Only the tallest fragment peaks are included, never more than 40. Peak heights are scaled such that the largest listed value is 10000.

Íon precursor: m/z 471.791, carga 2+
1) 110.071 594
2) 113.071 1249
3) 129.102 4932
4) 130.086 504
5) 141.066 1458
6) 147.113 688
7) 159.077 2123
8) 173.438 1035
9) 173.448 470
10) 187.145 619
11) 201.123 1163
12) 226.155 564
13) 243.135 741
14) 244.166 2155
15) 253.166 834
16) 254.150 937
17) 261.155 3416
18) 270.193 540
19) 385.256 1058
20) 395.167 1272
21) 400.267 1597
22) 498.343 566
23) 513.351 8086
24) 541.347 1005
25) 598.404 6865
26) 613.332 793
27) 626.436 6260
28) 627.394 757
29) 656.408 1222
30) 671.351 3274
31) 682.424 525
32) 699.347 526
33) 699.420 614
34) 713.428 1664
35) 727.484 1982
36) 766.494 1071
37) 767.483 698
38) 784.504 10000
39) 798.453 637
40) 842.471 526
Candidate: GTGTLLRPK
Confidence: 0.99
Modifications: none
Chemical formula: C41H75N13O12
Cleavages seen: 7 of 8
Protein: NHS-like protein 1 (NHSL1, Q5SYE7)
Location: 379-387
Residues the ladder does not order: G1-T2
Peak assignments: 147.113 -> y1, 244.166 -> y2, 400.267 -> y3, 513.351 -> y4, 626.436 -> y5, 727.484 -> y6, 784.504 -> y7, 159.077 -> b2, 699.420 -> b7, 129.102 -> y1-H2O, 130.086 -> y1-NH3, 226.155 -> y2-H2O, 766.494 -> y7-H2O, 767.483 -> y7-NH3, 141.066 -> b2-H2O, 270.193 -> int LR

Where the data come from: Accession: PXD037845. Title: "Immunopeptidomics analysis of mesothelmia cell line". The sample was sourced from Homo sapiens. The experiment did not involve protease digestion of the sample. The experiment used Orbitrap Fusion as its mass spectrometer.